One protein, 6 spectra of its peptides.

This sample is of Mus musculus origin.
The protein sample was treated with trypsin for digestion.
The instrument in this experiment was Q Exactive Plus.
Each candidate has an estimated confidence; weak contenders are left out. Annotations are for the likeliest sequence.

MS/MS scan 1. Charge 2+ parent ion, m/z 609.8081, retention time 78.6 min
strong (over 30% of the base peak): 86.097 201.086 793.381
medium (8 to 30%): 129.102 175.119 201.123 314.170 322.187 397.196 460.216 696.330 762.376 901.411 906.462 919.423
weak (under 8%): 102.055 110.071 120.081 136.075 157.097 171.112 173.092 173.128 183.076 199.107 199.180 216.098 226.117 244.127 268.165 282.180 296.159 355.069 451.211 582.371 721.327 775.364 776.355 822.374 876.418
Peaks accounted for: 175.119 y1+; 762.376 y6+; 129.102 a2+; 322.187 y2+; 876.418 y7+; 102.055 imm(E); 120.081 imm(F); 226.117 b3-H2O+; 157.097 b2+; 244.127 b3+
Ranking:
- VGSVNPVEN(deam)FR (90%)

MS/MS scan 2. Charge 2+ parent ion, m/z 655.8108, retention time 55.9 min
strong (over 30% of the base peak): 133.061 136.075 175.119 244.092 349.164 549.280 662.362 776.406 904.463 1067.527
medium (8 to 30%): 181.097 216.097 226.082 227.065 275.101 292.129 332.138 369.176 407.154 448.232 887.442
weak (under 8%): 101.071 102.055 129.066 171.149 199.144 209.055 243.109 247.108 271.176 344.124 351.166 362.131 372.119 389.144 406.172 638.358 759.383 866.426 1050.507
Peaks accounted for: 244.092 b2+; 549.280 y4+; 776.406 y6+; 1067.527 y8+; 904.463 y7+; 136.075 imm(Y); 175.119 y1+; 349.164 y2+; 662.362 y5+; 227.065 b2-NH3+; 448.232 y3+; 887.442 y7-NH3+; 292.129 int QY; 226.082 b2-H2O+; 407.154 b3+; 332.138 y2-NH3+; 216.097 a2+; 759.383 y6-NH3+; 406.172 int YQN; 389.144 b3-H2O+; 1050.507 y8-NH3+; 243.109 int QN; 101.071 imm(Q)
Ranking:
- DQYQNITVC(pam)R (90%)

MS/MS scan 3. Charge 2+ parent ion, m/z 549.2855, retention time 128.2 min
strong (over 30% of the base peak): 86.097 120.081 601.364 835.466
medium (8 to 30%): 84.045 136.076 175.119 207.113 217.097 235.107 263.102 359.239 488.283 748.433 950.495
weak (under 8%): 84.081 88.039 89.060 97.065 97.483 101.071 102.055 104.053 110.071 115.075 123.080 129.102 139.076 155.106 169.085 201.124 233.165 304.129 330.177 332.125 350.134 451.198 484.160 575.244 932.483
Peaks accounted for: 120.081 imm(F); 86.097 imm(L/I); 835.466 y7+; 601.364 y5+; 263.102 b2+; 235.107 a2+; 488.283 y4+; 359.239 y3+; 175.119 y1+; 748.433 y6+; 950.495 y8+; 84.045 imm(E-H2O); 332.125 b3-H2O+; 102.055 imm(E); 350.134 b3+; 932.483 y8-H2O+
Ranking:
- FN(deam)SFLEALR (99%)

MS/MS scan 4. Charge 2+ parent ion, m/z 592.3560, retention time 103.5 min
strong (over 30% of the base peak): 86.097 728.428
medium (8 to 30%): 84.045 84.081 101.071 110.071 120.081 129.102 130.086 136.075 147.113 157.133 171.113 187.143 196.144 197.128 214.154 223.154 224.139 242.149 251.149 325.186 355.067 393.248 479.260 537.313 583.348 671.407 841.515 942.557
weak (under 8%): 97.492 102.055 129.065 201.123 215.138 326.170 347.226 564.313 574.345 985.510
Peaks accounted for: 86.097 imm(L/I); 728.428 y7+; 214.154 a2+; 942.557 y9+; 147.113 y1+; 197.128 int LT-H2O; 129.102 y1-H2O+; 671.407 y6+; 84.081 imm(K-NH3); 101.071 a1+; 325.186 b3-H2O+; 187.143 int LT-CO; 242.149 b2+; 130.086 y1-NH3+; 583.348 parent-H2O++; 224.139 b2-H2O+; 84.045 imm(Q-NH3); 171.113 int IG; 841.515 y8+; 326.170 b3-NH3+; 574.345 y5+; 215.138 int LT; 201.123 int LS; 347.226 y3+
Ranking:
- QLTIGPNLSIK (99%)

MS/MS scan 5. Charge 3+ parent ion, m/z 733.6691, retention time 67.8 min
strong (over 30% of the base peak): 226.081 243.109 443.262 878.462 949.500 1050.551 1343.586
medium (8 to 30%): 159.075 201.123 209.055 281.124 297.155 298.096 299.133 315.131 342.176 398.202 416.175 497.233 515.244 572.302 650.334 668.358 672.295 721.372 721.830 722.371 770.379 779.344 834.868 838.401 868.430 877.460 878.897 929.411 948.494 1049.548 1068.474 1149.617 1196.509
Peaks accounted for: 243.109 b2+; 1343.586 y12+; 226.081 b2-NH3+; 443.262 y5+; 672.295 y12++; 342.176 b3+; 1068.474 y10+; 572.302 y6+; 779.344 y14++; 878.897 y16++; 1196.509 y11+; 201.123 y2-NH3+; 929.411 y17++; 834.868 y15-NH3++; 838.401 y8+; 315.131 int AQD; 721.830 y13++; 416.175 int TAQD; 297.155 int GPAA; 497.233 b5-NH3+
Ranking:
- NQVTAQDVFQDN(deam)HEEGPAAK (90%)
- NQVTAQDVFQ(deam)DNHEEGPAAK (5%)
The fragments leave the site open.

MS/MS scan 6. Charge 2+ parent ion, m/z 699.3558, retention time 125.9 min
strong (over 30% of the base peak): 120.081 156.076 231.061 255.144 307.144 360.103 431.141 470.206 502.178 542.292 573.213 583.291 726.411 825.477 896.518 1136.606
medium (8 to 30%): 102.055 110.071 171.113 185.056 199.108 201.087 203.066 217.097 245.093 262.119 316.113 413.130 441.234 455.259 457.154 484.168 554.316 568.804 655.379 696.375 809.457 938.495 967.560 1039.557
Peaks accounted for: 156.076 y1+; 360.103 b3+; 231.061 b2+; 726.411 y7+; 255.144 y2+; 431.141 b4+; 502.178 b5+; 573.213 b6+; 896.518 y9+; 542.292 y5+; 825.477 y8+; 455.259 y4+; 316.113 int DEA; 967.560 y10+; 203.066 a2+; 201.087 int EA; 655.379 y6+; 171.113 int AV; 110.071 imm(H); 484.168 b5-H2O+; 413.130 b4-H2O+; 102.055 imm(E)
Ranking:
- DDEAAAVALSSLVH (90%)

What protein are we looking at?
X-ray repair cross-complementing protein 5 (Xrcc5, P27641).

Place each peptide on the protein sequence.
DQYQNITVCR (72-81), QLTIGPNLSIK (250-260), DDEAAAVALSSLVH (369-382), NQVTAQDVFQDNHEEGPAAK (547-566), VGSVNPVENFR (590-600), FNSFLEALR (656-664).

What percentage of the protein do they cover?
Out of 732 residues, 75; that is 10%.